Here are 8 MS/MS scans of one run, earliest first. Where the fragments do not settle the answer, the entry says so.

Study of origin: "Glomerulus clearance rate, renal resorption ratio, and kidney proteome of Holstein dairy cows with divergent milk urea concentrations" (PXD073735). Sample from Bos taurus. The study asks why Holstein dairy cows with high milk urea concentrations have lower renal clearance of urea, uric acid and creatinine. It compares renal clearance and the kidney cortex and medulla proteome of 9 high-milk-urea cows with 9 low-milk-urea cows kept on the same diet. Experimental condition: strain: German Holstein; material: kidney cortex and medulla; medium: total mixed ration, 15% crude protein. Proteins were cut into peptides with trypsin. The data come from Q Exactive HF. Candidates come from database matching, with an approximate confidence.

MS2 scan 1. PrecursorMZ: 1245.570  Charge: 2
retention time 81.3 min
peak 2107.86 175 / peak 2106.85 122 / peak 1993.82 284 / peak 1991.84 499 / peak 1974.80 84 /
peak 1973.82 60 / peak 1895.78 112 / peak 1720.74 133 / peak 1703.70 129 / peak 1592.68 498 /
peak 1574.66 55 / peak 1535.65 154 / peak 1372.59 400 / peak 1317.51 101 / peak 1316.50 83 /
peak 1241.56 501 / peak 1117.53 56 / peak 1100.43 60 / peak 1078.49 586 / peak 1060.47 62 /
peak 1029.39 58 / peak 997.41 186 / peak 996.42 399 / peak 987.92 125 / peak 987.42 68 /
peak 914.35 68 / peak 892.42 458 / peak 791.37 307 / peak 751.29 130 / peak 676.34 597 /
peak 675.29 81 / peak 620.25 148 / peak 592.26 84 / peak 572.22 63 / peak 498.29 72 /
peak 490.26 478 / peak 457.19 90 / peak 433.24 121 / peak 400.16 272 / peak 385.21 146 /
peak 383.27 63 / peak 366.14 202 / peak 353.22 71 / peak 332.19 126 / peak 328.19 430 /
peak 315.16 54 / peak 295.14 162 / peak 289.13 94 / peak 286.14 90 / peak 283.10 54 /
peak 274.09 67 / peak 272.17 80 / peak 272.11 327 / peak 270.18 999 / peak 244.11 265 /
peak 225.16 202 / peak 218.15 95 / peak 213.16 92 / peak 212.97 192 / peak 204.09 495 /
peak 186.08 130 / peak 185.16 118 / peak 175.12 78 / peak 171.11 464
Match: GIVLDPC[Propionamide]QGYMYWTDWGTNAK selected as M+1 (very high, 99%)
Cleavages seen: 17 of 20
From protein: Low-density lipoprotein receptor-related protein 2 (LRP2, F1N6H1)
Residues: 2507-2527
Precursor neutral mass: 2489.125 Da (M+1 peak)
Residues the ladder does not order: G1-I2, P6-C7, A20-K21
Interpreted peaks:
peak 2107.86 175 = y17 M+1 / peak 2106.85 122 = y17 / peak 1993.82 284 = unknown / peak 1991.84 499 = y16 / peak 1974.80 84 = y16-NH3 /
peak 1973.82 60 = y16-H2O / peak 1895.78 112 = unknown / peak 1720.74 133 = y14 / peak 1703.70 129 = y14-NH3 / peak 1592.68 498 = y13 /
peak 1574.66 55 = y13-H2O / peak 1535.65 154 = y12 / peak 1372.59 400 = y11 / peak 1317.51 101 = unknown / peak 1316.50 83 = unknown /
peak 1241.56 501 = y10 / peak 1117.53 56 = b10 / peak 1100.43 60 = unknown / peak 1078.49 586 = y9 / peak 1060.47 62 = y9-H2O /
peak 1029.39 58 = unknown / peak 997.41 186 = unknown / peak 996.42 399 = y16++ / peak 987.92 125 = y16-NH3++ / peak 987.42 68 = y16-H2O++ /
peak 914.35 68 = unknown / peak 892.42 458 = y8 / peak 791.37 307 = y7 / peak 751.29 130 = int PC[Propionamide]QGYM / peak 676.34 597 = y6 /
peak 675.29 81 = unknown / peak 620.25 148 = int PC[Propionamide]QGY / peak 592.26 84 = unknown / peak 572.22 63 = unknown / peak 498.29 72 = b5 /
peak 490.26 478 = y5 / peak 457.19 90 = int PC[Propionamide]QG / peak 433.24 121 = y4 / peak 400.16 272 = int PC[Propionamide]Q / peak 385.21 146 = unknown /
peak 383.27 63 = b4 / peak 366.14 202 = unknown / peak 353.22 71 = unknown / peak 332.19 126 = y3 / peak 328.19 430 = int VLD /
peak 315.16 54 = y3-NH3 / peak 295.14 162 = unknown / peak 289.13 94 = unknown / peak 286.14 90 = unknown / peak 283.10 54 = unknown /
peak 274.09 67 = unknown / peak 272.17 80 = unknown / peak 272.11 327 = int PC[Propionamide] / peak 270.18 999 = b3 / peak 244.11 265 = int PC[Propionamide]-CO /
peak 225.16 202 = unknown / peak 218.15 95 = y2 / peak 213.16 92 = int IV / peak 212.97 192 = unknown / peak 204.09 495 = unknown /
peak 186.08 130 = unknown / peak 185.16 118 = int IV-CO / peak 175.12 78 = unknown / peak 171.11 464 = b2

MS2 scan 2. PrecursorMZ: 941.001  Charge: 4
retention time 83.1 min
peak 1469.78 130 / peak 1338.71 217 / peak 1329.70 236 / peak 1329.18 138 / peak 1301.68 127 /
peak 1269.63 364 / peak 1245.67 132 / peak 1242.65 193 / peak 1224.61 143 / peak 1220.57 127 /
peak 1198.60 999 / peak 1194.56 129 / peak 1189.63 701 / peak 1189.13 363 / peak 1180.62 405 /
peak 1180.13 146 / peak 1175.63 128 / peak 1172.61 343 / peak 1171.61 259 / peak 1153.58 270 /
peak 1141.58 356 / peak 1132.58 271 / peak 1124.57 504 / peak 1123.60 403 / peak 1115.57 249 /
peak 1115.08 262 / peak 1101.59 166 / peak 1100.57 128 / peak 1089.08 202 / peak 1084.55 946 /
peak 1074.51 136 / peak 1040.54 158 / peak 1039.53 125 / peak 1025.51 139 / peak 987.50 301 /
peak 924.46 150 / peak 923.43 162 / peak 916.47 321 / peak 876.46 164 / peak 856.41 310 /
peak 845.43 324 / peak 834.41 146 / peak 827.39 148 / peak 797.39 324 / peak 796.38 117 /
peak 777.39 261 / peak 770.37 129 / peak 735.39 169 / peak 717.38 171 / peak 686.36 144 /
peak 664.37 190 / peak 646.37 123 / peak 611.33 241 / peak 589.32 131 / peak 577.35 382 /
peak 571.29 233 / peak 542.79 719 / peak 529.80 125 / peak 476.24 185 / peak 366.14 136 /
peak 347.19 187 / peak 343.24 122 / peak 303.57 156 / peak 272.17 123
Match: QVHLVSPLTTYMVPRPEEVSLLAGGPAAQQIEAEK selected as M+2 (very high, 99%)
Cleavages seen: 18 of 34
From protein: Lipid scramblase CLPTM1L (CLPTM1L, A2VE61)
Residues: 123-157
Precursor neutral mass: 3759.975 Da (M+2 peak)
Residues the ladder does not order: Q1-V5, P7-V13, P14-E18, A33-K35
Interpreted peaks:
peak 1469.78 130 = b13 / peak 1338.71 217 = unknown / peak 1329.70 236 = b25-NH3++ / peak 1329.18 138 = unknown / peak 1301.68 127 = unknown /
peak 1269.63 364 = y13 / peak 1245.67 132 = b22++ / peak 1242.65 193 = unknown / peak 1224.61 143 = unknown / peak 1220.57 127 = unknown /
peak 1198.60 999 = y12 / peak 1194.56 129 = unknown / peak 1189.63 701 = b21++ M+1 / peak 1189.13 363 = b21++ / peak 1180.62 405 = b21-NH3++ /
peak 1180.13 146 = b21-H2O++ / peak 1175.63 128 = unknown / peak 1172.61 343 = unknown / peak 1171.61 259 = unknown / peak 1153.58 270 = unknown /
peak 1141.58 356 = y11 / peak 1132.58 271 = b20++ / peak 1124.57 504 = y11-NH3 / peak 1123.60 403 = b20-H2O++ / peak 1115.57 249 = unknown /
peak 1115.08 262 = unknown / peak 1101.59 166 = unknown / peak 1100.57 128 = unknown / peak 1089.08 202 = b19++ / peak 1084.55 946 = y10 /
peak 1074.51 136 = unknown / peak 1040.54 158 = unknown / peak 1039.53 125 = b18++ / peak 1025.51 139 = unknown / peak 987.50 301 = y9 /
peak 924.46 150 = unknown / peak 923.43 162 = unknown / peak 916.47 321 = y8 / peak 876.46 164 = unknown / peak 856.41 310 = unknown /
peak 845.43 324 = y7 / peak 834.41 146 = unknown / peak 827.39 148 = unknown / peak 797.39 324 = unknown / peak 796.38 117 = unknown /
peak 777.39 261 = unknown / peak 770.37 129 = unknown / peak 735.39 169 = b13++ / peak 717.38 171 = y6 / peak 686.36 144 = unknown /
peak 664.37 190 = b6 / peak 646.37 123 = b6-H2O / peak 611.33 241 = b11-H2O++ / peak 589.32 131 = y5 / peak 577.35 382 = b5 /
peak 571.29 233 = y11++ / peak 542.79 719 = y10++ / peak 529.80 125 = b10-H2O++ / peak 476.24 185 = y4 / peak 366.14 136 = unknown /
peak 347.19 187 = y3 / peak 343.24 122 = unknown / peak 303.57 156 = unknown / peak 272.17 123 = unknown

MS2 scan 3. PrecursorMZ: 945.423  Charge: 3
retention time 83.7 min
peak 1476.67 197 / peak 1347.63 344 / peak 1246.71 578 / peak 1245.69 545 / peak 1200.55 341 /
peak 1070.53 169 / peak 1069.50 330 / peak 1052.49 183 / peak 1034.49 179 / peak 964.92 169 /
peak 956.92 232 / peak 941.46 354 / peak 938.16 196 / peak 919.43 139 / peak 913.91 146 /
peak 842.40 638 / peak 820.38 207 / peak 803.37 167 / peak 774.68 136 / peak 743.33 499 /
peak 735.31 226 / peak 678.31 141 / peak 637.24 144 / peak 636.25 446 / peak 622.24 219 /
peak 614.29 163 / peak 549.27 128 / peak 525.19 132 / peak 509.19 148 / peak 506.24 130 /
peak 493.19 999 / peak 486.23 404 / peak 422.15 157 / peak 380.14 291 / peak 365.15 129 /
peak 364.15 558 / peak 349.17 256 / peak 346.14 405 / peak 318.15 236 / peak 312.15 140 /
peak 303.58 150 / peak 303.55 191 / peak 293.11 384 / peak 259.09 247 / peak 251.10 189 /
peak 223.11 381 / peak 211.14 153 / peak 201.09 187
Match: YSNVVFLEVDVDDC[Propionamide]Q[Deamidated]DVAAEC[Propionamide]EVK selected as M+2 (very low, 35%); alternatively YSNVVFLEVDVDDC[Propionamide]QDVAAEC[Propionamide]EVK selected as M+3 (very low, 25%); alternatively YSN[Deamidated]VVFLEVDVDDC[Propionamide]QDVAAEC[Propionamide]EVK selected as M+2 (very low, 20%)
A deamidated peptide is hard to tell from a heavier isotope of the unmodified one.
Precursor neutral mass: 2833.247 Da (M+2 peak)
Interpreted peaks (best match):
peak 1476.67 197 = unknown / peak 1347.63 344 = unknown / peak 1246.71 578 = unknown / peak 1245.69 545 = unknown / peak 1200.55 341 = unknown /
peak 1070.53 169 = unknown / peak 1069.50 330 = unknown / peak 1052.49 183 = unknown / peak 1034.49 179 = y9 / peak 964.92 169 = unknown /
peak 956.92 232 = unknown / peak 941.46 354 = unknown / peak 938.16 196 = unknown / peak 919.43 139 = unknown / peak 913.91 146 = unknown /
peak 842.40 638 = unknown / peak 820.38 207 = y7 / peak 803.37 167 = y7-NH3 / peak 774.68 136 = unknown / peak 743.33 499 = unknown /
peak 735.31 226 = unknown / peak 678.31 141 = y5 / peak 637.24 144 = unknown / peak 636.25 446 = unknown / peak 622.24 219 = unknown /
peak 614.29 163 = unknown / peak 549.27 128 = y4 / peak 525.19 132 = unknown / peak 509.19 148 = unknown / peak 506.24 130 = unknown /
peak 493.19 999 = unknown / peak 486.23 404 = unknown / peak 422.15 157 = unknown / peak 380.14 291 = unknown / peak 365.15 129 = b3 /
peak 364.15 558 = unknown / peak 349.17 256 = unknown / peak 346.14 405 = unknown / peak 318.15 236 = unknown / peak 312.15 140 = unknown /
peak 303.58 150 = unknown / peak 303.55 191 = unknown / peak 293.11 384 = unknown / peak 259.09 247 = unknown / peak 251.10 189 = b2 /
peak 223.11 381 = a2 / peak 211.14 153 = unknown / peak 201.09 187 = unknown

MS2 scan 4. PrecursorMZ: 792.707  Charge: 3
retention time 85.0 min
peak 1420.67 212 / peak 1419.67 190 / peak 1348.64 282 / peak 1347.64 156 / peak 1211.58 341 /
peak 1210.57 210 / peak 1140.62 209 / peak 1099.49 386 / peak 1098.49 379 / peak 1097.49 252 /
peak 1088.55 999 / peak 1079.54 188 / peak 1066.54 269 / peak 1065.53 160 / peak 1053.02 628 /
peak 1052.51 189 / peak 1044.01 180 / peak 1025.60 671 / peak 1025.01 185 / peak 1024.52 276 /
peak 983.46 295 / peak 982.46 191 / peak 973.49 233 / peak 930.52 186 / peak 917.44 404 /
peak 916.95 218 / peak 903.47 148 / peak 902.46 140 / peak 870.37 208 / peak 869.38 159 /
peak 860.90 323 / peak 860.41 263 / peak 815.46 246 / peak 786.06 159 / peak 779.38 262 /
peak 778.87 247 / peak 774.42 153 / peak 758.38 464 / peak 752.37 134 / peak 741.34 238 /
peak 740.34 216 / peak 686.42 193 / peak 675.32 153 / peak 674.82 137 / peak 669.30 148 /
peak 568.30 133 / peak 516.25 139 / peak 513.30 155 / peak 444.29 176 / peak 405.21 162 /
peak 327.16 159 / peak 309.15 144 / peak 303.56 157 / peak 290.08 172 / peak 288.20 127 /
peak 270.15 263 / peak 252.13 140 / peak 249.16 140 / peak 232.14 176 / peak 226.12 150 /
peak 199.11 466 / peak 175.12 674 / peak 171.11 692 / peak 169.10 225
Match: DC[Propionamide]PVSSFNEWDPLEE[Methyl]VIVGR (very low, 35%)
Precursor neutral mass: 2375.099 Da
Interpreted peaks:
peak 1420.67 212 = unknown / peak 1419.67 190 = unknown / peak 1348.64 282 = unknown / peak 1347.64 156 = unknown / peak 1211.58 341 = unknown /
peak 1210.57 210 = unknown / peak 1140.62 209 = y10 / peak 1099.49 386 = unknown / peak 1098.49 379 = unknown / peak 1097.49 252 = unknown /
peak 1088.55 999 = unknown / peak 1079.54 188 = unknown / peak 1066.54 269 = unknown / peak 1065.53 160 = unknown / peak 1053.02 628 = unknown /
peak 1052.51 189 = unknown / peak 1044.01 180 = unknown / peak 1025.60 671 = y9 / peak 1025.01 185 = unknown / peak 1024.52 276 = unknown /
peak 983.46 295 = unknown / peak 982.46 191 = unknown / peak 973.49 233 = unknown / peak 930.52 186 = unknown / peak 917.44 404 = unknown /
peak 916.95 218 = unknown / peak 903.47 148 = unknown / peak 902.46 140 = unknown / peak 870.37 208 = unknown / peak 869.38 159 = unknown /
peak 860.90 323 = unknown / peak 860.41 263 = unknown / peak 815.46 246 = y7 / peak 786.06 159 = unknown / peak 779.38 262 = unknown /
peak 778.87 247 = unknown / peak 774.42 153 = unknown / peak 758.38 464 = unknown / peak 752.37 134 = unknown / peak 741.34 238 = unknown /
peak 740.34 216 = unknown / peak 686.42 193 = y6 / peak 675.32 153 = unknown / peak 674.82 137 = unknown / peak 669.30 148 = unknown /
peak 568.30 133 = unknown / peak 516.25 139 = unknown / peak 513.30 155 = y9++ / peak 444.29 176 = y4 / peak 405.21 162 = unknown /
peak 327.16 159 = unknown / peak 309.15 144 = unknown / peak 303.56 157 = unknown / peak 290.08 172 = b2 / peak 288.20 127 = unknown /
peak 270.15 263 = unknown / peak 252.13 140 = unknown / peak 249.16 140 = unknown / peak 232.14 176 = y2 / peak 226.12 150 = unknown /
peak 199.11 466 = unknown / peak 175.12 674 = y1 / peak 171.11 692 = unknown / peak 169.10 225 = unknown

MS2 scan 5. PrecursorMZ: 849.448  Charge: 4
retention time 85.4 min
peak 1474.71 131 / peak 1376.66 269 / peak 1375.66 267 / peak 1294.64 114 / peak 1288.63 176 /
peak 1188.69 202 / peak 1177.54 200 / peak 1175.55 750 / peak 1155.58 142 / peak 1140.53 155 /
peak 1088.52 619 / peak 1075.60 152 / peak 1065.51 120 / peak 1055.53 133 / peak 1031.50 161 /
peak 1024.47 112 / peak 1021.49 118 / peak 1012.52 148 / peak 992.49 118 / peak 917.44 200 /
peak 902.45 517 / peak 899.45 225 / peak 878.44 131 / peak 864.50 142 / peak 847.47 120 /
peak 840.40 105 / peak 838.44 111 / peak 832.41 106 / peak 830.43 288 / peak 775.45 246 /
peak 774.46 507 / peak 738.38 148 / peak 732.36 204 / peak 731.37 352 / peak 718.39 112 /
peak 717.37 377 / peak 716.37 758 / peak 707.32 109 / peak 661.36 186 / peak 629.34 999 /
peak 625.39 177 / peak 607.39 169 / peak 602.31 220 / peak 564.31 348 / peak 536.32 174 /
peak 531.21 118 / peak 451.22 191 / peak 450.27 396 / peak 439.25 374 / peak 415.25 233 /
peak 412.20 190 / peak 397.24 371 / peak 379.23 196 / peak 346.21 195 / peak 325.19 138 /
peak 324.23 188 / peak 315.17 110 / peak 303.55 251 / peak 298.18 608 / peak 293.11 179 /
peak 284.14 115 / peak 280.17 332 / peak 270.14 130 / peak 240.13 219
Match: ITTVPLPAAPNIPIIDYEVSISGEWSPWQAK selected as M+2 (high, 95%)
Cleavages seen: 15 of 30
From protein: Cytoplasmic dynein 1 heavy chain 1 (DYNC1H1, E1BDX8)
Residues: 2546-2576
Precursor neutral mass: 3393.763 Da (M+2 peak)
Residues the ladder does not order: I1-V4, P5-L6, P7-A9, P10-N11, P13-E18, P27-W28, Q29-K31
Interpreted peaks:
peak 1474.71 131 = y13 / peak 1376.66 269 = y12 M+1 / peak 1375.66 267 = y12 / peak 1294.64 114 = unknown / peak 1288.63 176 = y11 /
peak 1188.69 202 = b12 / peak 1177.54 200 = unknown / peak 1175.55 750 = y10 / peak 1155.58 142 = unknown / peak 1140.53 155 = unknown /
peak 1088.52 619 = y9 / peak 1075.60 152 = b11 / peak 1065.51 120 = unknown / peak 1055.53 133 = unknown / peak 1031.50 161 = y8 /
peak 1024.47 112 = unknown / peak 1021.49 118 = unknown / peak 1012.52 148 = unknown / peak 992.49 118 = unknown / peak 917.44 200 = unknown /
peak 902.45 517 = y7 / peak 899.45 225 = unknown / peak 878.44 131 = unknown / peak 864.50 142 = b9 / peak 847.47 120 = unknown /
peak 840.40 105 = unknown / peak 838.44 111 = unknown / peak 832.41 106 = unknown / peak 830.43 288 = unknown / peak 775.45 246 = unknown /
peak 774.46 507 = unknown / peak 738.38 148 = unknown / peak 732.36 204 = unknown / peak 731.37 352 = unknown / peak 718.39 112 = unknown /
peak 717.37 377 = unknown / peak 716.37 758 = y6 / peak 707.32 109 = unknown / peak 661.36 186 = unknown / peak 629.34 999 = y5 /
peak 625.39 177 = b6 / peak 607.39 169 = b6-H2O / peak 602.31 220 = int PIIDY / peak 564.31 348 = int PAAPNI / peak 536.32 174 = unknown /
peak 531.21 118 = unknown / peak 451.22 191 = unknown / peak 450.27 396 = int PLPAA / peak 439.25 374 = int PIID / peak 415.25 233 = b4 /
peak 412.20 190 = int PWQ / peak 397.24 371 = b4-H2O / peak 379.23 196 = int PLPA / peak 346.21 195 = y3 / peak 325.19 138 = int PNI /
peak 324.23 188 = int IPI / peak 315.17 110 = y5++ / peak 303.55 251 = unknown / peak 298.18 608 = b3-H2O / peak 293.11 179 = int YE /
peak 284.14 115 = int PW / peak 280.17 332 = unknown / peak 270.14 130 = unknown / peak 240.13 219 = int PAA

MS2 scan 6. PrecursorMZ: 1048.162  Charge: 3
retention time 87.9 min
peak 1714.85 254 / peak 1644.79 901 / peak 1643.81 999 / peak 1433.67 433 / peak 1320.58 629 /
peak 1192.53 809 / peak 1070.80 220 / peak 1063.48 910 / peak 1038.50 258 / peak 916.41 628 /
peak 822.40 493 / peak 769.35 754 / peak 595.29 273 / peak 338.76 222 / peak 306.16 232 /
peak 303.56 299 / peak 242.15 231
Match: WFYC[Propionamide]EDLGTQLAPIIQEFFSSEQYR selected as M+1 (high, 90%)
Cleavages seen: 9 of 24
From protein: 3-hydroxyanthranilate 3,4-dioxygenase (HAAO, Q0VCA8)
Residues: 131-155
Precursor neutral mass: 3141.464 Da (M+1 peak)
Residues the ladder does not order: W1-L11, P13-I14, E22-R25
Interpreted peaks:
peak 1714.85 254 = y14 / peak 1644.79 901 = unknown / peak 1643.81 999 = y13 / peak 1433.67 433 = y11 / peak 1320.58 629 = y10 /
peak 1192.53 809 = y9 / peak 1070.80 220 = unknown / peak 1063.48 910 = y8 / peak 1038.50 258 = unknown / peak 916.41 628 = y7 /
peak 822.40 493 = y13++ / peak 769.35 754 = y6 / peak 595.29 273 = y4 / peak 338.76 222 = unknown / peak 306.16 232 = a2 /
peak 303.56 299 = unknown / peak 242.15 231 = int QL

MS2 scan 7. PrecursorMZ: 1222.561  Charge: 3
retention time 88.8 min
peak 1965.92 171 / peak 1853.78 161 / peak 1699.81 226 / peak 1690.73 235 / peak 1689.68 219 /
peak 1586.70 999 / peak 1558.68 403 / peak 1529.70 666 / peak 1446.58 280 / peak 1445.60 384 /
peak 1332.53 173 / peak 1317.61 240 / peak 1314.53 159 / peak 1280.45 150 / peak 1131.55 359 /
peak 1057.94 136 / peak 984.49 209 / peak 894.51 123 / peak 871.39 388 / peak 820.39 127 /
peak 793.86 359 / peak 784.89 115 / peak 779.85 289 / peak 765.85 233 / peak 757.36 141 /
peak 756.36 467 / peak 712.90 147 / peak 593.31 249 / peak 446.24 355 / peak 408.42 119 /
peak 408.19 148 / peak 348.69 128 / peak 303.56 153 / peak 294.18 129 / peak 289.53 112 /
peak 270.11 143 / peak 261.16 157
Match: DEDEDYIVDHTIIMYLIGPDGEFLDYFGQNK selected as M+1 (high, 90%)
Cleavages seen: 14 of 30
From protein: Protein SCO1 homolog, mitochondrial (SCO1, A1A4J8)
Residues: 255-285
Precursor neutral mass: 3664.661 Da (M+1 peak)
Residues the ladder does not order: D1-T11, M14-L16, P19-D20, G21-E22, G28-Q29, N30-K31
Interpreted peaks:
peak 1965.92 171 = unknown / peak 1853.78 161 = unknown / peak 1699.81 226 = y15 / peak 1690.73 235 = unknown / peak 1689.68 219 = unknown /
peak 1586.70 999 = y14 / peak 1558.68 403 = b13 / peak 1529.70 666 = y13 / peak 1446.58 280 = unknown / peak 1445.60 384 = b12 /
peak 1332.53 173 = b11 / peak 1317.61 240 = y11 / peak 1314.53 159 = b11-H2O / peak 1280.45 150 = unknown / peak 1131.55 359 = y9 /
peak 1057.94 136 = unknown / peak 984.49 209 = y8 / peak 894.51 123 = unknown / peak 871.39 388 = y7 / peak 820.39 127 = unknown /
peak 793.86 359 = y14++ / peak 784.89 115 = unknown / peak 779.85 289 = b13++ / peak 765.85 233 = unknown / peak 757.36 141 = unknown /
peak 756.36 467 = y6 / peak 712.90 147 = unknown / peak 593.31 249 = y5 / peak 446.24 355 = y4 / peak 408.42 119 = unknown /
peak 408.19 148 = int IMY / peak 348.69 128 = unknown / peak 303.56 153 = unknown / peak 294.18 129 = unknown / peak 289.53 112 = unknown /
peak 270.11 143 = int GPD / peak 261.16 157 = y2

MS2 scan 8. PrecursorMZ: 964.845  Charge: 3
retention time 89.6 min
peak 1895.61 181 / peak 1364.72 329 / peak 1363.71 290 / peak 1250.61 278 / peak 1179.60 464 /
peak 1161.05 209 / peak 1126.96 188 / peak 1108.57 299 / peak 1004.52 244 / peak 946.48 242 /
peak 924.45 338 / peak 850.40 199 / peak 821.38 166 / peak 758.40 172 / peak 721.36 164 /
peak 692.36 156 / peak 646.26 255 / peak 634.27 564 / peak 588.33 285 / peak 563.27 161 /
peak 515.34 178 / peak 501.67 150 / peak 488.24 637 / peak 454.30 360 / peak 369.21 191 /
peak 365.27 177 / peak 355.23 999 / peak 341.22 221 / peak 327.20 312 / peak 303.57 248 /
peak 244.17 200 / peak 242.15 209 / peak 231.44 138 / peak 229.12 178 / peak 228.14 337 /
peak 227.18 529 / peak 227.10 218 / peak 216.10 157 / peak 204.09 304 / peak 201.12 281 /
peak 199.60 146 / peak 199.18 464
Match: IIQVVQAMSLTEDVLAAALADHLPEDK selected as M+2 (high, 85%)
Cleavages seen: 10 of 26
From protein: GPI-anchor transamidase component PIGS (PIGS, Q3SZL5)
Residues: 186-212
Precursor neutral mass: 2891.513 Da (M+2 peak)
Residues the ladder does not order: V5-M8, S9-V14, A18-L19, A20-L23, P24-K27
Interpreted peaks:
peak 1895.61 181 = unknown / peak 1364.72 329 = y13 M+1 / peak 1363.71 290 = y13 / peak 1250.61 278 = y12 / peak 1179.60 464 = y11 /
peak 1161.05 209 = y22-NH3++ / peak 1126.96 188 = unknown / peak 1108.57 299 = y10 / peak 1004.52 244 = y19++ / peak 946.48 242 = unknown /
peak 924.45 338 = y8 / peak 850.40 199 = unknown / peak 821.38 166 = unknown / peak 758.40 172 = unknown / peak 721.36 164 = y6-NH3 /
peak 692.36 156 = unknown / peak 646.26 255 = unknown / peak 634.27 564 = unknown / peak 588.33 285 = unknown / peak 563.27 161 = unknown /
peak 515.34 178 = unknown / peak 501.67 150 = unknown / peak 488.24 637 = y4 / peak 454.30 360 = b4 / peak 369.21 191 = unknown /
peak 365.27 177 = unknown / peak 355.23 999 = b3 / peak 341.22 221 = int IQV / peak 327.20 312 = int QVV / peak 303.57 248 = unknown /
peak 244.17 200 = unknown / peak 242.15 209 = int IQ / peak 231.44 138 = unknown / peak 229.12 178 = unknown / peak 228.14 337 = int QV /
peak 227.18 529 = b2 / peak 227.10 218 = int PE / peak 216.10 157 = unknown / peak 204.09 304 = unknown / peak 201.12 281 = int SL /
peak 199.60 146 = unknown / peak 199.18 464 = a2